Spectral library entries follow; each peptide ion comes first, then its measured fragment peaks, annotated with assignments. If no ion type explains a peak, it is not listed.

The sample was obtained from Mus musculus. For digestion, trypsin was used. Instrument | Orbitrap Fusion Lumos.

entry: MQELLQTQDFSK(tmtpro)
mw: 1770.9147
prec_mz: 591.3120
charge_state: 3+
moz: [451.319,538.350,120.080,305.214,389.148,260.106,685.418,502.232,800.444,371.191,345.140,243.079,615.315,484.275,372.121,485.205,520.341,782.434,928.504]
relInt: [100,79,63,40,39,34,25,21,18,15,9,8,7,5,5,4,4,4,2]
ion: ["y1","y2","F immonium","whole tag","b3","b2","y3","b4","y4","int QEL","int TQD","b2-NH3","b5","int QELL","b3-NH3","b4-NH3","y2-H2O","y4-H2O","y5"]
Estimated confidence: secure